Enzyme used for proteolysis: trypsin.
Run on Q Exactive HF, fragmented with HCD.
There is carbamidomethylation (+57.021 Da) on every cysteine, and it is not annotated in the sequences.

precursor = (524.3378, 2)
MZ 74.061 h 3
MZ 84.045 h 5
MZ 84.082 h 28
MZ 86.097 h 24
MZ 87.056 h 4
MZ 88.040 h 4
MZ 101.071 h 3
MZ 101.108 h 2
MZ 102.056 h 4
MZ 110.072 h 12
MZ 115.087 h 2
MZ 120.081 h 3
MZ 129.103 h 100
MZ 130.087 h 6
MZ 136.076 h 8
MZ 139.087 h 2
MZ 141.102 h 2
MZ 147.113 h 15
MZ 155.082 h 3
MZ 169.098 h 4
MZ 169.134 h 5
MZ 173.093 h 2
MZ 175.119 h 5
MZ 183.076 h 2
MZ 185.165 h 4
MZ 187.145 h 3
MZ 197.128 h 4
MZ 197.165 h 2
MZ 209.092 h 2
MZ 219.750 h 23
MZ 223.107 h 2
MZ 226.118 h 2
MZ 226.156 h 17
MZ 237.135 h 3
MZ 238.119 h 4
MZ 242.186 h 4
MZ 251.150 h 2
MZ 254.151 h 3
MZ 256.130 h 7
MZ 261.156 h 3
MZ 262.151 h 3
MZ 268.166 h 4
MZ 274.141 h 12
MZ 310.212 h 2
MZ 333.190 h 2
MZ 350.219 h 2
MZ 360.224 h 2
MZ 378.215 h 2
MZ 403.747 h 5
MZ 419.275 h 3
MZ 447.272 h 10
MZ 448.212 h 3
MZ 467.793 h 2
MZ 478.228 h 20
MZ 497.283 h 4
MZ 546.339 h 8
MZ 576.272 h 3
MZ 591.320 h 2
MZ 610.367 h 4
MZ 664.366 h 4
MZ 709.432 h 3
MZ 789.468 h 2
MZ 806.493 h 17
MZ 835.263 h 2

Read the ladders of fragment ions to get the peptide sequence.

Precursor at m/z 524.3378 and 2+, hence neutral mass 1046.661 Da.

y series read C-terminus first; origin at water plus a proton (19.018):
y1 147.113: +128.095 = K
y2 261.156: +114.043 = N
y3 360.224: +99.068 = V
y4 497.283: +137.059 = H
y5 610.367: +113.084 = L/I
y6 709.432: +99.065 = V
y7 806.493: +97.061 = P
From the end of the y ladder to the whole peptide (MH+): 241.18 = a gap that may be K + L/I (this step gives no order)

That gives (241.18 Da)PVLHVNK; these steps do not settle the rest. Each L may be isoleucine.

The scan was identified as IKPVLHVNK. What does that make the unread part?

IK accounts for the 241.18 gap (calc. 241.179).
Total: 1046.660 Da calculated, 1046.661 Da from the precursor.

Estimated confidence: very high, 99%
Marked peaks: immonium K-NH3 84.082; immonium L/I 86.097; immonium N 87.056; immonium K 101.108; immonium H 110.072; y1-H2O 129.103; y1-NH3 130.087; y1 147.113; b2 242.186; y2 261.156; internal PVL 310.212; internal VLH 350.219; y3 360.224; y7(2+) 403.747; internal PVLH 447.272; y8(2+) 467.793; y4 497.283; internal PVLHV 546.339; y5 610.367; y6 709.432; y7-NH3 789.468; y7 806.493